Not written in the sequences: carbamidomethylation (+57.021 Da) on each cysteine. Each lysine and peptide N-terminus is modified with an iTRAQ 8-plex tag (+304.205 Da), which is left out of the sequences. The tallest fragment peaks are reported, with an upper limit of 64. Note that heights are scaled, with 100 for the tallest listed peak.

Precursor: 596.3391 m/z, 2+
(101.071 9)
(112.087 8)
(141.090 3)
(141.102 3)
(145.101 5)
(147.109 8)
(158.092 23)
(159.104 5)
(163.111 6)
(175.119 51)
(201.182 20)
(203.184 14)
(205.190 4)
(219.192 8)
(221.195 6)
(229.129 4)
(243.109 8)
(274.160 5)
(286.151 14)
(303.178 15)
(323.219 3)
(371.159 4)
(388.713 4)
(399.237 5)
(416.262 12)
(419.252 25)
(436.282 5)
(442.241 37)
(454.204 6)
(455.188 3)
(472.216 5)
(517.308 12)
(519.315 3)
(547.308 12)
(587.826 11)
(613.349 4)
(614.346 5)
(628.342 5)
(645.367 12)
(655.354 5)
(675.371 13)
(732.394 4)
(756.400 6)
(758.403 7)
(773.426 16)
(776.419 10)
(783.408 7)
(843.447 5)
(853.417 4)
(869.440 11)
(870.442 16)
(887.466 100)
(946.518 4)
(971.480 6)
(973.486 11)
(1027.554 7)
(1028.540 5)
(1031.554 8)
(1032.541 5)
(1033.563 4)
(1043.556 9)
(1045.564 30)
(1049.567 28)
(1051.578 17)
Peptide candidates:
* NQQTIGAR [99%]
PTMs: only the fixed ones
Molecular formula: C42[13C]7H86N17[15N]O16
Calculated monoisotopic mass: 1190.6674 Da
Explained intensity: 38%
Precursor neutral mass: 1190.664 Da
Order not shown by the fragments: none
Peak identities:
| m/z | ion |
|---|---|
| 101.071 | imm Q |
| 112.087 | imm R-NH3 |
| 158.092 | y1-NH3 |
| 175.119 | y1 |
| 229.129 | y2-NH3 |
| 286.151 | y3-NH3 |
| 303.178 | y3 |
| 399.237 | y4-NH3 |
| 416.262 | y4 |
| 419.252 | b1 |
| 517.308 | y5 |
| 519.315 | a2 |
| 547.308 | b2 |
| 587.826 | precursor-NH3++ |
| 628.342 | y6-NH3 |
| 645.367 | y6 |
| 675.371 | b3 |
| 756.400 | y7-NH3 |
| 758.403 | b4-H2O |
| 773.426 | y7 |
| 776.419 | b4 |
| 946.518 | b6 |

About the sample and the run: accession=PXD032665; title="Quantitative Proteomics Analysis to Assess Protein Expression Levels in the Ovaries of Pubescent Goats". Origin (species): Capra hircus. Experimental condition: strain: Anhui white goat; material: ovary; itraq mix: prepubertal and pubertal ovaries. The enzyme used for digestion was trypsin. Data acquired on Q Exactive HF.